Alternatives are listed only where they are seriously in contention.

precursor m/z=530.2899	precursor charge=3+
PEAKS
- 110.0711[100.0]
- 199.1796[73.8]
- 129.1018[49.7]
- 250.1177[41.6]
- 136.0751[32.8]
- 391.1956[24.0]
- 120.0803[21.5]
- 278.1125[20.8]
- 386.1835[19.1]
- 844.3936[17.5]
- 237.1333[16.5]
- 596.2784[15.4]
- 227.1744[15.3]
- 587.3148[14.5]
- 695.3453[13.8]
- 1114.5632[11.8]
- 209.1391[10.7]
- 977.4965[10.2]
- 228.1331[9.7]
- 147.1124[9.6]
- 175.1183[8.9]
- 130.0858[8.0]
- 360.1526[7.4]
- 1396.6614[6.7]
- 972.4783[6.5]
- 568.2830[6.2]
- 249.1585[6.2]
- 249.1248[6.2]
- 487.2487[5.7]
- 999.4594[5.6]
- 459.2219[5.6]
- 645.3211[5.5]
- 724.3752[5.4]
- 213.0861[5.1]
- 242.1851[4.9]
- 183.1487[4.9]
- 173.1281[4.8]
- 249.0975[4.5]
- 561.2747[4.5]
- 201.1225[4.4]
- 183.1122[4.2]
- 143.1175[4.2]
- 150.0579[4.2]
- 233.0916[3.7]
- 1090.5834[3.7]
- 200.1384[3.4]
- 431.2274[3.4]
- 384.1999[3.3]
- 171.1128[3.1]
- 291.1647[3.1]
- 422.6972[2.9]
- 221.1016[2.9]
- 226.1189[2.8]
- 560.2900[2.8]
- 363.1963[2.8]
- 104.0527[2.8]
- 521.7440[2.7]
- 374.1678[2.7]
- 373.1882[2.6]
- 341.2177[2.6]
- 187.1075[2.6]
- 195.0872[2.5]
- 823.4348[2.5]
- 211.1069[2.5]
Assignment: LLNYIKPDFVHVM
How sure: 0.90
Also possible: none in contention
Mods: none; Chemical formula: C76H117N17O18S; Precursor mass error: -0.3 ppm; Bond coverage: 7 of 12; Residues the ladder does not order: Y4-I5, P7-V10
Fragment matches:
y1: 150.0579
y2: 249.1248
y3: 386.1835
y7: 844.3936
y7^2: 422.6972
y8: 972.4783
b2: 227.1744
b3: 341.2177
b4-17: 487.2487
a2: 199.1796
internal-LN-28: 200.1384
internal-VH-28: 209.1391
internal-PD: 213.0861
internal-LN: 228.1331
internal-VH: 237.1333
internal-IK: 242.1851
internal-NY-28: 250.1177
internal-NY: 278.1125
internal-PDF: 360.1526
internal-FVH: 384.1999
internal-LNY: 391.1956
internal-PDFV: 459.2219
internal-PDFVH: 596.2784
internal-PDFVHV: 695.3453
Imm-M: 104.0527
Imm-H: 110.0711
Imm-F: 120.0803
Imm-Y: 136.0751

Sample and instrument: The peptides result from digestion with trypsin. The mass spectrometer was Q Exactive. Fragment m/z values are singly charged equivalents where a charge could be assigned, and as recorded otherwise.